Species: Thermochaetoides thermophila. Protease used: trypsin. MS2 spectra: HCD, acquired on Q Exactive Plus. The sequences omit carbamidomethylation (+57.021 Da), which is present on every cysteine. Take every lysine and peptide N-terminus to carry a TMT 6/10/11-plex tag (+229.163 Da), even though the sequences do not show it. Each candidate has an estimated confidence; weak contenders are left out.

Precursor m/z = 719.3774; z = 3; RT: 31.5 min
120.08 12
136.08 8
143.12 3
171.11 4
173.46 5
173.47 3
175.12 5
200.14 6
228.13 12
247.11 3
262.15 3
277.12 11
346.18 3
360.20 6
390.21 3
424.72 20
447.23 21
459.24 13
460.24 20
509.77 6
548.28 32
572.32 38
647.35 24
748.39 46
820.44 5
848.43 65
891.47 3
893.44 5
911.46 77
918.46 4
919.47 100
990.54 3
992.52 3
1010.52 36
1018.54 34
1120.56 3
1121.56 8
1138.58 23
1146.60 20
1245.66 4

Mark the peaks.
y1 175.12
y2 262.15
y3 390.21
y4 447.23
y5 548.28
y6 647.35
y7 748.39
y8 911.46
y9 1010.52
y10 1138.58
b2 459.24
b3 572.32
b5 848.43
b6 919.47
b7 1018.54
b8 1146.60
b9 1245.66
y8-H2O 893.44
y9-H2O 992.52
y10-H2O 1120.56
y10-NH3 1121.56
a5 820.44
a6 891.47
a7 990.54
int. AV-CO 143.12
int. AV 171.11
int. VQ-CO 200.14
int. VQ 228.13
int. FE 277.12
imm(F) 120.08
imm(Y) 136.08

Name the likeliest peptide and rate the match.
NDIFEAVQVYTVTGQSR 0.99